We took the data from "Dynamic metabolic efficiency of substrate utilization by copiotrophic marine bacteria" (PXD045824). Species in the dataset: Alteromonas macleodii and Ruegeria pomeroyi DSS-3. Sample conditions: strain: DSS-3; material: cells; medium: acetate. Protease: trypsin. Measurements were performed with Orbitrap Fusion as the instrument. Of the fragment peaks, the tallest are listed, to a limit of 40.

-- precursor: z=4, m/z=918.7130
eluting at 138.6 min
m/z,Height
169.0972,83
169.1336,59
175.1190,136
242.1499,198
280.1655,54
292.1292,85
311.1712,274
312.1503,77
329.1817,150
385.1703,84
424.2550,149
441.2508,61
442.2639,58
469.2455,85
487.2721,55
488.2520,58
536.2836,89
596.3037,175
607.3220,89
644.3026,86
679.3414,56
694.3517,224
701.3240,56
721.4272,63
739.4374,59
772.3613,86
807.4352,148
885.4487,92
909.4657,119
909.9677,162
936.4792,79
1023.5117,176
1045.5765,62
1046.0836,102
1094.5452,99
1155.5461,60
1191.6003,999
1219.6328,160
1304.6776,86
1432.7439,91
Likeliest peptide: IQSIPTVYAFYQGQPVDGFQGALPASEISAFVDR (probable, 90%)
Elemental formula: C169H251N41O51; Calculated monoisotopic mass: 3670.8308 Da; Intensity explained: 73%; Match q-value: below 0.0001; Taxon: Ruegeria pomeroyi; Measured neutral mass: 3670.823 Da
Matched peaks:
y1 +R: 175.1190
y4 +FVD: 536.2836
y5 +A: 607.3220
y6 +S: 694.3517
y7 +I: 807.4352
y8 +E: 936.4792
y9 +S: 1023.5117
y10 +A: 1094.5452
y11 +P: 1191.6003
y11++: 596.3037
y12 +L: 1304.6776
y14 +GA: 1432.7439
b2 +IQ: 242.1499
b3 +S: 329.1817
b4 +I: 442.2639
b7 +PTV: 739.4374
b3-H2O: 311.1712
b4-H2O: 424.2550
b7-H2O: 721.4272
internal-PA: 169.0972
internal-YQ: 292.1292
internal-PASE: 385.1703
internal-PVDGFQ: 644.3026
internal-PTVYAF: 679.3414